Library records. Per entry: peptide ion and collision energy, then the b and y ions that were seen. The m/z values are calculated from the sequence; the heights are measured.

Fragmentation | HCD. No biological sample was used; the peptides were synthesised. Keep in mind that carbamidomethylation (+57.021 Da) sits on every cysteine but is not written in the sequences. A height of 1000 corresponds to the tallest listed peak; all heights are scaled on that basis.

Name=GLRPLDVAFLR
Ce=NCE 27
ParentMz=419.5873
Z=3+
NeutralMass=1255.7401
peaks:
969.552;2 "b9"
930.541;2 "y8"
833.488;2 "y7"
822.483;45 "b8"
751.446;222 "b7"
720.404;47 "y6"
652.378;1000 "b6"
605.377;124 "y5"
600.367;3 "y10^2+"
543.825;90 "y9^2+"
537.351;70 "b5"
506.309;851 "y4"
485.279;2 "b9^2+"
465.774;4 "y8^2+"
435.271;723 "y3"
424.267;11 "b4"
411.745;25 "b8^2+"
376.227;62 "b7^2+"
327.214;109 "b3"
326.692;50 "b6^2+"
303.192;11 "y5^2+"
288.203;204 "y2"
269.179;11 "b5^2+"
253.658;34 "y4^2+"
218.139;40 "y3^2+"
212.637;2 "b4^2+"
175.119;139 "y1"
171.113;42 "b2"
164.111;3 "b3^2+"

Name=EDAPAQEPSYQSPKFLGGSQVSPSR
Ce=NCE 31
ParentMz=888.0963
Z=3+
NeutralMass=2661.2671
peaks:
1921.977;14 "y18"
1737.892;14 "y16"
1574.828;37 "y15"
1446.770;132 "y14"
1359.738;293 "y13"
1262.685;29 "y12"
1174.088;135 "y22^2+"
1134.590;181 "y11"
1125.561;155 "y21^2+"
1109.027;13 "b21^2+"
1090.043;87 "y20^2+"
1026.013;204 "y19^2+"
987.522;207 "y10"
961.492;1000 "y18^2+"
912.966;76 "y17^2+"
874.438;356 "y9"
869.450;76 "y16^2+"
817.416;67 "y8"
787.918;36 "y15^2+"
760.395;44 "y7"
741.305;27 "b7"
723.889;45 "y14^2+"
680.373;86 "y13^2+"
673.363;33 "y6"
631.846;22 "y12^2+"
612.262;14 "b6"
545.304;44 "y5"
484.204;26 "b5"
446.236;124 "y4"
413.167;24 "b4"
359.204;103 "y3"
316.114;58 "b3"
245.077;209 "b2"
175.119;28 "y1"

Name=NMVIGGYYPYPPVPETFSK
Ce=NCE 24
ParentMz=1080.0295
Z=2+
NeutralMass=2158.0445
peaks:
1814.900;94 "y16"
1701.816;250 "y15"
1644.794;98 "y14"
1587.773;54 "y13"
1451.703;90 "b13"
1424.710;353 "y12"
1261.646;1000 "y11"
1255.582;8 "b11"
1164.594;54 "y10"
1158.529;133 "b10"
1001.530;763 "y9"
995.466;40 "b9"
957.488;24 "y17^2+"
907.954;50 "y16^2+"
904.477;52 "y8"
898.413;288 "b8"
851.412;24 "y15^2+"
807.425;9 "y7"
735.349;207 "b7"
712.858;38 "y12^2+"
708.356;642 "y6"
631.327;23 "y11^2+"
572.286;50 "b6"
515.265;44 "b5"
501.269;8 "y9^2+"
482.261;44 "y4"
458.243;127 "b4"
381.213;25 "y3"
345.159;570 "b3"
246.091;249 "b2"
234.145;39 "y2"
147.113;22 "y1"

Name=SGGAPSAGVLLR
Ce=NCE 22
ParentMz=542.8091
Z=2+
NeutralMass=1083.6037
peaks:
997.579;1 "y11"
940.557;17 "y10"
910.499;9 "b11"
883.536;9 "y9"
812.499;1000 "y8"
797.415;9 "b10"
715.446;59 "y7"
684.331;18 "b9"
628.414;46 "y6"
585.263;5 "b8"
557.377;90 "y5"
528.241;35 "b7"
500.355;12 "y4"
499.293;12 "y11^2+"
470.782;19 "y10^2+"
457.204;14 "b6"
442.272;59 "y9^2+"
406.753;937 "y8^2+"
401.287;43 "y3"
370.172;26 "b5"
288.203;18 "y2"
273.119;511 "b4"
202.082;253 "b3"
175.119;17 "y1"
145.061;20 "b2"

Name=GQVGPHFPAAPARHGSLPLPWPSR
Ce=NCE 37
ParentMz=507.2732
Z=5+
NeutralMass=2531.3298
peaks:
962.484;53 "b10"
891.447;36 "b9"
852.473;30 "y7"
840.940;134 "b17^2+"
784.397;217 "b16^2+"
755.420;30 "y6"
740.881;36 "b15^2+"
737.407;10 "y13^2+"
725.385;19 "b21^3+"
723.357;91 "b7"
712.371;15 "b14^2+"
642.336;931 "y5"
576.289;57 "b6"
560.962;12 "b17^3+"
545.283;233 "y4"
523.267;42 "b16^3+"
494.257;14 "b15^3+"
481.746;18 "b10^2+"
446.227;8 "b9^2+"
359.204;1000 "y3"
342.177;232 "b4"
321.672;201 "y5^2+"
262.151;69 "y2"
186.087;458 "b2"
180.106;54 "y3^2+"
175.119;239 "y1"

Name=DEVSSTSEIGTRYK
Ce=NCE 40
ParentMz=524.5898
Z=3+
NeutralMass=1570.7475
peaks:
1054.553;83 "y9"
953.505;138 "y8"
866.473;107 "y7"
737.430;181 "y6"
624.346;312 "y5"
614.812;82 "y11^2+"
527.780;65 "y9^2+"
310.176;115 "y2"
245.077;445 "b2"
147.113;1000 "y1"

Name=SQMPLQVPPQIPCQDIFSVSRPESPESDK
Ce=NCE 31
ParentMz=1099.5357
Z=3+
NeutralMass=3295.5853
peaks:
1577.781;59 "y14"
1476.734;31 "b13"
1464.697;48 "y13"
1317.628;41 "y12"
1257.103;1000 "y22^2+"
1230.596;32 "y11"
1208.576;116 "y21^2+"
1160.050;34 "y20^2+"
1131.528;32 "y10"
1096.020;50 "y19^2+"
1039.478;180 "y18^2+"
888.395;55 "y8"
789.394;23 "y14^2+"
784.402;129 "b7"
685.334;51 "b6"
662.299;61 "y6"
575.267;71 "y5"
349.172;26 "y3"
347.138;80 "b3"
216.098;302 "b2"
147.113;27 "y1"

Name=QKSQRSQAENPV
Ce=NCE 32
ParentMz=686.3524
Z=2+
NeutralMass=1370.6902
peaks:
1157.566;459 "b10"
1115.544;234 "y10"
1043.523;207 "b9"
579.286;104 "b10^2+"
329.182;88 "y3"
215.139;1000 "y2"